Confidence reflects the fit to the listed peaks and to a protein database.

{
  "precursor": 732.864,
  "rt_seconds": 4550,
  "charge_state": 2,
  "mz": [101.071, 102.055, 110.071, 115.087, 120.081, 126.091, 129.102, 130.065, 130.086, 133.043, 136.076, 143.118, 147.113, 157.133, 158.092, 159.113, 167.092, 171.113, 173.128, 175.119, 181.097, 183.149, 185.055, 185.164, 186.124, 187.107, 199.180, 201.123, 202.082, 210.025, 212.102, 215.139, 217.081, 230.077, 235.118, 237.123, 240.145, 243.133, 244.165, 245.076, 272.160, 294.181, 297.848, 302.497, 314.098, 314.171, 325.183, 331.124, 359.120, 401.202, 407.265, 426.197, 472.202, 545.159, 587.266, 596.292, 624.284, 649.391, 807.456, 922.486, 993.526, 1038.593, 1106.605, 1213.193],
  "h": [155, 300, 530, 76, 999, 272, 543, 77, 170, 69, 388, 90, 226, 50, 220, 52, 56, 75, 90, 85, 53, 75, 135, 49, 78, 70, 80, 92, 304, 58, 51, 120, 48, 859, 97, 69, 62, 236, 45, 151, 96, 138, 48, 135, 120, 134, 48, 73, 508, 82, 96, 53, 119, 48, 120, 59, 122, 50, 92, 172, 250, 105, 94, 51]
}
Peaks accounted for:
147.113,y1
294.181,y2
407.265,y3
649.391,y5
807.456,y7
922.486,y8
993.526,y9
1106.605,y10
230.077,b2
359.120,b3
472.202,b4
129.102,y1-H2O
130.086,y1-NH3
202.082,a2
331.124,a3
215.139,int EL-CO
217.081,int DE-CO
243.133,int EL
245.076,int DE
272.160,int SAL
314.171,int ELA
401.202,int SALE
102.055,immonium E
120.081,immonium F
Sequence: (cam)-GDELADSALEIFK [likely, 70%]
Neutral mass: 1463.713 Da

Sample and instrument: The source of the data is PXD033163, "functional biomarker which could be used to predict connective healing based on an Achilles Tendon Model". This one is from Homo sapiens. Experimental condition: material: Achilles tendon biopsy; clinical group: acute Achilles tendon rupture; method: C18 nanoLC, Q Exactive HF, data-dependent HCD. Digestion of the proteins employed trypsin. Fragmentation: HCD.